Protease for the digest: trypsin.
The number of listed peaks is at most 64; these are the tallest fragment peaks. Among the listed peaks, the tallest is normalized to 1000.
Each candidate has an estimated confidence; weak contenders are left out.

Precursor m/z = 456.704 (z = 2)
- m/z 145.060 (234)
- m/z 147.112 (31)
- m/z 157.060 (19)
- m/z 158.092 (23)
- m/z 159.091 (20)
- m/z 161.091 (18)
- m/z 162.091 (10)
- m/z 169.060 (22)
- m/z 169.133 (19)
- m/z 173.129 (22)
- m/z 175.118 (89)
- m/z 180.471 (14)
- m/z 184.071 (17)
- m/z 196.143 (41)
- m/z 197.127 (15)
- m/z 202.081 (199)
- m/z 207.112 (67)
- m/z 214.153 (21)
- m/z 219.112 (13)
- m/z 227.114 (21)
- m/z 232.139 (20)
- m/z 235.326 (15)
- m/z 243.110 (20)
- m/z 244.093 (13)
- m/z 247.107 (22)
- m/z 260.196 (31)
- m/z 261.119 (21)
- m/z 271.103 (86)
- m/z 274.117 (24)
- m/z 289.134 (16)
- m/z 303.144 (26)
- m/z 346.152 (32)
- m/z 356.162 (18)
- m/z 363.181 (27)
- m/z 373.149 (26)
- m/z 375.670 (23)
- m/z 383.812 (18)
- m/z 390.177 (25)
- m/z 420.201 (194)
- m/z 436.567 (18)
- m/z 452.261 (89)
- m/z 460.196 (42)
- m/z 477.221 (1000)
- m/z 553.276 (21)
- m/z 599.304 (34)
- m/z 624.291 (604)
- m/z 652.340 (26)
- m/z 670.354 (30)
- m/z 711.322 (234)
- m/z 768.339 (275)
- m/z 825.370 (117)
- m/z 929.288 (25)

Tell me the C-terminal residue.
The residue is arginine (R).

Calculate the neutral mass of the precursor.
911.393 Da, i.e. (m/z − 1.00728) × 2.

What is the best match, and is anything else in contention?
SGGSFGGGMR
Certainty: confident

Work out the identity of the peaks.
175.118 y1, 363.181 y3, 420.201 y4, 477.221 y5, 624.291 y6, 711.322 y7, 356.162 y7(2+), 768.339 y8, 825.370 y9, 145.060 b2, 202.081 b3, 158.092 y1-17, 289.134 y2-17, 346.152 y3-17, 460.196 y5-17, 375.670 y8-18(2+), 184.071 b3-18, 271.103 b4-18